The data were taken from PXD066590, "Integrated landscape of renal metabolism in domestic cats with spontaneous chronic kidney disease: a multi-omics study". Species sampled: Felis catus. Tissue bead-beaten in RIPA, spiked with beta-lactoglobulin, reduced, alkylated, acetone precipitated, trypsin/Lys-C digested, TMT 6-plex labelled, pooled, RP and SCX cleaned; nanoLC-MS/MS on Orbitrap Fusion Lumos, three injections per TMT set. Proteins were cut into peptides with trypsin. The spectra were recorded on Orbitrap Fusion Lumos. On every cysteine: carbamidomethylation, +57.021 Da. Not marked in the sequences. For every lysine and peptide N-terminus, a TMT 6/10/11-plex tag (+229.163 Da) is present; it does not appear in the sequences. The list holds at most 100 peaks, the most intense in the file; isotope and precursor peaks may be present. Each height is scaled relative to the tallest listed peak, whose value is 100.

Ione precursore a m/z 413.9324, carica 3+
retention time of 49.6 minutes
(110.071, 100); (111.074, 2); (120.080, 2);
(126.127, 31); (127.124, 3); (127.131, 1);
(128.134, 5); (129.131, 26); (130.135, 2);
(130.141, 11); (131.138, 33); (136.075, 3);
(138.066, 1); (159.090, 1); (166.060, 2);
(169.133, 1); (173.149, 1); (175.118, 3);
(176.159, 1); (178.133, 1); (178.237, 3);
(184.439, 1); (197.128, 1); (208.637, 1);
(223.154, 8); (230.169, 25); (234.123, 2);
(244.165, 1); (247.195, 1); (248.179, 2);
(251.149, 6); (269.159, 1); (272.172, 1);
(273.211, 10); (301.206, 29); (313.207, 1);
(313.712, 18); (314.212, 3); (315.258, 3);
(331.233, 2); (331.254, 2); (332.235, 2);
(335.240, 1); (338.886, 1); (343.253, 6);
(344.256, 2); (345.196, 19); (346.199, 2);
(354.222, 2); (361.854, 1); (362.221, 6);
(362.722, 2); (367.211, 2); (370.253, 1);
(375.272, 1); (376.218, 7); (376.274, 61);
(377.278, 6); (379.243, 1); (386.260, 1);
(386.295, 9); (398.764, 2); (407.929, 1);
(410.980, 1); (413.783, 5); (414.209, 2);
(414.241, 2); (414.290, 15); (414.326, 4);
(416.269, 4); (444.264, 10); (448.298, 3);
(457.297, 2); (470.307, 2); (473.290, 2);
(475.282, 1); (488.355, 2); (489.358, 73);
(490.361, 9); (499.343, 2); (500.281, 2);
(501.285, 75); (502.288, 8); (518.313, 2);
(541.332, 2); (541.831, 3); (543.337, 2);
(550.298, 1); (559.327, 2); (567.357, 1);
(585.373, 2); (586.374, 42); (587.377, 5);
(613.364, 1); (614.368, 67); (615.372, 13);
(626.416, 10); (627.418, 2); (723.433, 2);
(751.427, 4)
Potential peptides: {"DVGLHLK": "95%", "DVGLHIK": "5%"}
Leucine and isoleucine cannot be told apart here.
Modified residues: only the fixed ones
Elemental formula: C51[13C]8H100N12[15N]2O14
Precursor error: +0.1 ppm
Explained intensity: 80%
Backbone bonds with an ion: 6 of 6
Stretches of unproven order: none
Explained peaks for the leading candidate:
mz,ion
376.27,y1
489.36,y2
626.42,y3
313.71,y3(2+)
370.25,y4(2+)
398.76,y5(2+)
448.30,y6(2+)
345.20,b1
444.26,b2
501.29,b3
614.37,b4
751.43,b5
376.22,b5(2+)
367.21,b5-H2O(2+)
416.27,a2
473.29,a3
586.37,a4
723.43,a5
407.93,p-H2O(3+)
223.15,int(LH-CO)
251.15,int(LH)
110.07,Imm-H
230.17,intact tag
126.13,reporter
127.12,reporter
127.13,reporter
128.13,reporter
129.13,reporter
130.14,reporter
130.14,reporter
131.14,reporter
111.07,Imm-H+i
314.21,y3(2+)+i
346.20,b1+i
377.28,y1+i
490.36,y2+i
502.29,b3+i
587.38,a4+i
615.37,b4+i
627.42,y3+i